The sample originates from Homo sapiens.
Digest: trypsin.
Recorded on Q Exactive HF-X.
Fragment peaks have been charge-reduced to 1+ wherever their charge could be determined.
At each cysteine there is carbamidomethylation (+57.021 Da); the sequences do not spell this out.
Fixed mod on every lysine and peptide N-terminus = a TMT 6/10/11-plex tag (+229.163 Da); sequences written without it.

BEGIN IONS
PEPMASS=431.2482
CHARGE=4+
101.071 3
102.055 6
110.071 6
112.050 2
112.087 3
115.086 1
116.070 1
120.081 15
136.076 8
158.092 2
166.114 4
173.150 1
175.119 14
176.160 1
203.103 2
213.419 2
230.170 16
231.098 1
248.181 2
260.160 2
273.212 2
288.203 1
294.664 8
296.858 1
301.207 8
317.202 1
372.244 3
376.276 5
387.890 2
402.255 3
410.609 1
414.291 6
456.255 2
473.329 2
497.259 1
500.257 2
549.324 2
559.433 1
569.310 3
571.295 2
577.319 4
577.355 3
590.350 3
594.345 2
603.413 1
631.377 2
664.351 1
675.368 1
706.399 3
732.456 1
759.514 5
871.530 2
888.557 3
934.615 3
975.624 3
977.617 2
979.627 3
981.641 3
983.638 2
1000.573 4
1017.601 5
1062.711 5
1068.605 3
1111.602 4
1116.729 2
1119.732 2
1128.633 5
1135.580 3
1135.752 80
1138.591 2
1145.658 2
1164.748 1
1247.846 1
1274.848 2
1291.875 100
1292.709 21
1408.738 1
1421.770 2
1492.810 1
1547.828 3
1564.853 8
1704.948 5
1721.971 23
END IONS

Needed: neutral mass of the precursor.
1720.964 Da, where the mass equals 4 times (m/z − 1.00728).

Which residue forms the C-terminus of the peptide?
Arginine (R)

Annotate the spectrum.
1721.97 = p; 230.17 = intact tag; 120.08 = imm(F); 175.12 = y1; 301.21 = b1; 102.06 = imm(E); 1017.60 = y6; 759.51 = y4; 1128.63 = y7-NH3; 577.32 = b3; 166.11 = y2(2+); 1000.57 = y6-NH3; 402.26 = a2; 112.09 = imm(R-NH3); 101.07 = imm(Q); 888.56 = y5; 273.21 = a1; 1145.66 = y7; 549.32 = a3; 1421.77 = y9; 871.53 = y5-NH3; 158.09 = y1-NH3; 296.86 = y5(3+)

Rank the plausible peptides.
AEFQEEAKRR
Match confidence: high, 99%

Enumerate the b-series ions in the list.
b1 and b3.

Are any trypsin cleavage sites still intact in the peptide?
2 found, after K8 and R9.

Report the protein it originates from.
Desmoplakin (DSP, P15924), residues 1332 to 1341.

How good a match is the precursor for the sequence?
The m/z calculates to 431.2479, so the error is +0.6 ppm.